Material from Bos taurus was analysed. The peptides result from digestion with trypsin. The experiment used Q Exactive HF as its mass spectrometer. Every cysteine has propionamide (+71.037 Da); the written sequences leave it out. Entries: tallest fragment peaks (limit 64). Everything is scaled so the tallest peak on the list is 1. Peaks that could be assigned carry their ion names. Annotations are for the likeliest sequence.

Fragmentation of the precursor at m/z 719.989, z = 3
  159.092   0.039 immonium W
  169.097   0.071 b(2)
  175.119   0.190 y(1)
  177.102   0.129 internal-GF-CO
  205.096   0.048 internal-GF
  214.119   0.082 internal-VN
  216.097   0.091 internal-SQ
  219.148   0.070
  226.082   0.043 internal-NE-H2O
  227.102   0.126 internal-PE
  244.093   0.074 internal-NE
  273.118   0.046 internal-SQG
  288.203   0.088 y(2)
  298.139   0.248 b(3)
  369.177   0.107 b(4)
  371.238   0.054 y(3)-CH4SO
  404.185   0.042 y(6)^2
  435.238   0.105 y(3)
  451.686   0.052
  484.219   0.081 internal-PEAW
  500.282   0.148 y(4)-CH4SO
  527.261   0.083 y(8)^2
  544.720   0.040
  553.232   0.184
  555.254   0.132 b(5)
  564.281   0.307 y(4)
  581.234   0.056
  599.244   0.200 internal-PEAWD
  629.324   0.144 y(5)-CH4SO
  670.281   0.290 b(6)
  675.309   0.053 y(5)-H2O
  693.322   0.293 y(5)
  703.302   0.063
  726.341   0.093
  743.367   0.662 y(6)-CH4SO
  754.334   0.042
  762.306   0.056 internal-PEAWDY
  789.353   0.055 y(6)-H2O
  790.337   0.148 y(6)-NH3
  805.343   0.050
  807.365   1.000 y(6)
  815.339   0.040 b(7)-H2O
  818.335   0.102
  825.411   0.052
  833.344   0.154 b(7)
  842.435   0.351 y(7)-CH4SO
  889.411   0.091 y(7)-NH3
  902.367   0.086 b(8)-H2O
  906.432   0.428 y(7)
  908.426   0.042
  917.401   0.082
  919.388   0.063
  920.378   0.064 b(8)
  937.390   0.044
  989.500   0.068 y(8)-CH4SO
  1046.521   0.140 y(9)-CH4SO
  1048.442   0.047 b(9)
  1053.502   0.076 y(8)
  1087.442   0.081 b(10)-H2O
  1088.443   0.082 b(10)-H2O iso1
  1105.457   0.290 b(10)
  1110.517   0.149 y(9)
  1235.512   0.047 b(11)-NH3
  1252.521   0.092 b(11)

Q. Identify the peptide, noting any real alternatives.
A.
- APEAWDYSQGFVNEEM[Oxidation]IR (99%)

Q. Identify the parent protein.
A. NADH-cytochrome b5 reductase 3 (CYB5R3, P07514), residues 242 to 259.

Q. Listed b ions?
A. b2, b3, b4, b5, b6, b7, b8, b9, b10 and b11.

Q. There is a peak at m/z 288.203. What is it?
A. Assignment for m/z 288.203: y(2), i.e. the last 2 residues (IR), charge 1+.